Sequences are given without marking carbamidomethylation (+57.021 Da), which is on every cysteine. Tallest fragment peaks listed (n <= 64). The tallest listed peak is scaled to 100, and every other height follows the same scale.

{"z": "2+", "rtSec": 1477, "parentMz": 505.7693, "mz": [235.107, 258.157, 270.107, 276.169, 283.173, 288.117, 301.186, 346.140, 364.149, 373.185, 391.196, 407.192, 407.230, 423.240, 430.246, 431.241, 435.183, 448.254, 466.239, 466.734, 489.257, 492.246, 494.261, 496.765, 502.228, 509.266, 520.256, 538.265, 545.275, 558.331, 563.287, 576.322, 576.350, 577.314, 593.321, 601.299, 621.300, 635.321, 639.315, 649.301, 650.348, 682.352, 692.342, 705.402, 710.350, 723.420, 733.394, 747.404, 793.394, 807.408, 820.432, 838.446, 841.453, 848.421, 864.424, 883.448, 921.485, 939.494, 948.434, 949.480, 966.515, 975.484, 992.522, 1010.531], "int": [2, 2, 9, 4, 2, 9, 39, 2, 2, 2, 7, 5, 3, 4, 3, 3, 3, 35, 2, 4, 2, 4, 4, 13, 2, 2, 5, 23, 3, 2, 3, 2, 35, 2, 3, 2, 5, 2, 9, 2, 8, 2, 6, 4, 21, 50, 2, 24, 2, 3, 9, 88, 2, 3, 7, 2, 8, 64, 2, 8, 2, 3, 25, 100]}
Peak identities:
  301.19 y3
  448.25 y4
  576.35 y5
  723.42 y6
  838.45 y7
  939.49 y8
  288.12 b3
  435.18 b4
  563.29 b5
  710.35 b6
  807.41 b7
  864.42 b8
  430.25 y4-H2O
  820.43 y7-H2O
  921.49 y8-H2O
  270.11 b3-H2O
  545.28 b5-H2O
  692.34 b6-H2O
  407.19 a4
  682.35 a6
  496.77 parent-H2O^2
  1010.53 parent
  276.17 int FK
  346.14 int TDF-H2O
  364.15 int TDF
  391.20 int DFK
  423.24 int FKF
  492.25 int TDFK
  538.27 int DFKF
Call: ATDFKFPGK
Confidence: 99%
Close rivals: none
Elemental formula: C48H71N11O13 | Calculated monoisotopic mass: 1009.5233 Da | Mass error: +0.8 ppm | Bonds covered: 8 of 8 | Organism: Caulobacter vibrioides | Measured neutral mass: 1009.524 Da
Another precursor seems to contribute: FDPGVSPYK, 2+, precursor 505.25. Ions: y3 407.23, y4 494.26, y6 650.35, y7 747.40

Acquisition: Source species: Caulobacter vibrioides NA1000. Recorded for this sample: strain: NA1000; medium: PYE. Proteolytic enzyme: trypsin. Measured on timsTOF Pro.